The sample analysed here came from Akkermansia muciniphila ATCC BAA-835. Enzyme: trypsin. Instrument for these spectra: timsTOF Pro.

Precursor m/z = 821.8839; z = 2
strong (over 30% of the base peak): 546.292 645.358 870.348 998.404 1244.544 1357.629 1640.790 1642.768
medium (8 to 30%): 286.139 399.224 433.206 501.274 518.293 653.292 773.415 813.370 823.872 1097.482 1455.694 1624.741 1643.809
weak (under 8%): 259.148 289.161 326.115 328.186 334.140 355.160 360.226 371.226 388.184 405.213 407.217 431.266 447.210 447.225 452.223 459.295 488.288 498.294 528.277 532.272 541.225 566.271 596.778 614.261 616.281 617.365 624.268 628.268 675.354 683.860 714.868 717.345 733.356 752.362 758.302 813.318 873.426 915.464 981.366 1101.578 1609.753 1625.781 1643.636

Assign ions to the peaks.
289.161: y2 +NR, 452.223: y3 +Y, 566.271: y4 +N, 653.292: y5 +S, 813.318: y6 +C(cam), 870.348: y7 +G, 998.404: y8 +Q, 1097.482: y9 +V, 1244.544: y10 +F, 1357.629: y11 +I, 286.139: b3 +ADV, 399.224: b4 +I, 546.292: b5 +F, 645.358: b6 +V, 773.415: b7 +Q, 614.261: y10-17(2+), 528.277: b5-18, 371.226: a4, 518.293: a5, 617.365: a6, 813.370: precursor-17(2+), 1642.768: precursor, 328.186: int. DVI, 360.226: int. VIF, 459.295: int. VIFV, 488.288: int. IFVQ

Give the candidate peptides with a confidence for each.
ADVIFVQGC(cam)SNYNR (prob. 0.99)

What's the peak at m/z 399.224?
At m/z 399.224: b4, corresponding to the first 4 residues (ADVI), charge 1+.

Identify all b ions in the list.
b3, b4, b5, b6 and b7.

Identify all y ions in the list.
y2, y3, y4, y5, y6, y7, y8, y9, y10 and y11.

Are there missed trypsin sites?
The peptide contains none.